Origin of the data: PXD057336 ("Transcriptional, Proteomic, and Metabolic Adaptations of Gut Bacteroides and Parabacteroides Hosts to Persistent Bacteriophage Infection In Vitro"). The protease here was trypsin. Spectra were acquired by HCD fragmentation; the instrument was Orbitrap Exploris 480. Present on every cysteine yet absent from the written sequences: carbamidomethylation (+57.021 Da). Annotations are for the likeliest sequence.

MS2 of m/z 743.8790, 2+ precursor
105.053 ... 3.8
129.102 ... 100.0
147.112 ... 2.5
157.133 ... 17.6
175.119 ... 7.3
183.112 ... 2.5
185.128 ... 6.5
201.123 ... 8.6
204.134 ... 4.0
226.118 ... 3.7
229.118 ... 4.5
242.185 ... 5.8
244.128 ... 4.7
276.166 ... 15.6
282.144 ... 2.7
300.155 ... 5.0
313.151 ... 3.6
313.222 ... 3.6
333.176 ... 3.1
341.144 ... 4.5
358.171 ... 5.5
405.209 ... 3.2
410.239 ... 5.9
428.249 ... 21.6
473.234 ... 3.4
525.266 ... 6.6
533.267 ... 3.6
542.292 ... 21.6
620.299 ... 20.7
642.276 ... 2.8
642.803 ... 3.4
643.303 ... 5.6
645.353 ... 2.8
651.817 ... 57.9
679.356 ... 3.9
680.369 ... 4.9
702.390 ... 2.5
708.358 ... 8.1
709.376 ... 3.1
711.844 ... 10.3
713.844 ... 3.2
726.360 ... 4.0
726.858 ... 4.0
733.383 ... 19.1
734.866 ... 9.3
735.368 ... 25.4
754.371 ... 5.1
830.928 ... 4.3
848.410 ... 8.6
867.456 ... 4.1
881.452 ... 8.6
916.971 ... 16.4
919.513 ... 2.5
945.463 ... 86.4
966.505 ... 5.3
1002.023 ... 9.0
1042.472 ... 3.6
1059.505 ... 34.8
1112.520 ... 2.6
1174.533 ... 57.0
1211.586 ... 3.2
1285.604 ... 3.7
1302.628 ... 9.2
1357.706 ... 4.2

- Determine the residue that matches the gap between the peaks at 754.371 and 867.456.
  That is a gap of 113.085, so it matches leucine or isoleucine (L/I) (residue mass 113.084).

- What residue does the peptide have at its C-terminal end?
  Arginine, written R.

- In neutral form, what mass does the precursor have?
  1485.743 Da, where the mass equals 2 times (m/z − 1.00728).

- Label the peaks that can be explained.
  y1 175.119, y2 276.166, y3 405.209, y4 533.267, y5 620.299, y6 733.383, y7 848.410, y8 945.463, y8^2 473.234, y9 1059.505, y10 1174.533, y11 1302.628, y11^2 651.817, y12^2 708.358, b2 185.128, b3 313.222, b4 428.249, b5 542.292, b7 754.371, b8 867.456, b11 1211.586, y9-NH3 1042.472, y11-NH3 1285.604, y11-NH3^2 643.303, b4-H2O 410.239, b5-NH3 525.266, a2 157.133, parent-H2O^2 734.866, parent-NH3^2 735.368, IS-H2O internal 183.112, IS internal 201.123, DI internal 229.118, LK internal 242.185, KD internal 244.128, KDN internal 358.171

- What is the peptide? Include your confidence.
  1) ALKDNPDISQETR (0.99)

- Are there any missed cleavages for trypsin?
  Missed sites: 1, after K3.

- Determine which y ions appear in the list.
  y1, y2, y3, y4, y5, y6, y7, y8, y9, y10, y11 and y12.

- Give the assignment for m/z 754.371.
  It is b7 at m/z 754.371: the first 7 residues (ALKDNPD), charge 1+.